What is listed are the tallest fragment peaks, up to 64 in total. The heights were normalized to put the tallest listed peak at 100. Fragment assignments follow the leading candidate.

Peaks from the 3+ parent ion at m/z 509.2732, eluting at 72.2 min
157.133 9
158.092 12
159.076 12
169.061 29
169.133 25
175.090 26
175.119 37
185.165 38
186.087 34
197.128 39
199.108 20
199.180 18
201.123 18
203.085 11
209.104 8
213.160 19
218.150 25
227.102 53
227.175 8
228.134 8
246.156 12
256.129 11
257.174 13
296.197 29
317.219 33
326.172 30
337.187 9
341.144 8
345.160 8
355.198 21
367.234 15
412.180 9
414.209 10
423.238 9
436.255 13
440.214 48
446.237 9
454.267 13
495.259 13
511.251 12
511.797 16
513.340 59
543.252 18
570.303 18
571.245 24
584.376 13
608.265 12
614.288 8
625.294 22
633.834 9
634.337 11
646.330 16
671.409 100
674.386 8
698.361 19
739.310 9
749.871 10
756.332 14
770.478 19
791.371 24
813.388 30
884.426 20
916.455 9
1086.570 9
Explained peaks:
218.150 y2+ +AK
317.219 y3+ +V
513.340 y5+ +PV
257.174 y5++
584.376 y6+ +A
671.409 y7+ +S
770.478 y8+ +V
186.087 b2+ +AN
412.180 b4+ +PE
511.251 b5+ +V
625.294 b6+ +N
756.332 b7+ +M
201.123 y2-NH3+
169.061 b2-NH3+
608.265 b6-NH3+
739.310 b7-NH3+
158.092 a2+
256.129 int(SAP)
296.197 int(PVV)
326.172 int(PEV)
341.144 int(NPE)
345.160 int(VNM)
355.198 int(VSAP)
367.234 int(APVV)
440.214 int(NPEV)
Proposed peptide: ANPEVNMVSAPVVAK
Est. probability: 0.99
Formula: C66H112N18O21S
Precursor mass error: +0.5 ppm
Intensity explained: 47%
Bond coverage: 10 of 14
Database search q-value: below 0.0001
Source protein: D-3-phosphoglycerate dehydrogenase (serA, Q5LN57)
Species: Ruegeria pomeroyi
Precursor neutral mass: 1524.798 Da
Order not fixed by the main ion series: A1-N2, P3-E4, P11-V12, A14-K15
Further peaks fit a co-eluting peptide: MADQFFTR (2+), giving y1+ 175.119, b2+ 203.085, y3+ 423.238, y4+ 570.303, y5+ 698.361, y6+ 813.388, y7+ 884.426

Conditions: The study's record names Alteromonas macleodii and Ruegeria pomeroyi DSS-3. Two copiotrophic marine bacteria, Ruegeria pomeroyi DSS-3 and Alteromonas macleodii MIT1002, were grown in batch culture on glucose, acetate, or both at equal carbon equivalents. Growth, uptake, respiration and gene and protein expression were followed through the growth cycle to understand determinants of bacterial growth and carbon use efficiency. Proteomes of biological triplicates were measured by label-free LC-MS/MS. Sample details: strain: DSS-3; material: cells; medium: glucose + acetate. The digestion used trypsin. Which instrument? Orbitrap Fusion.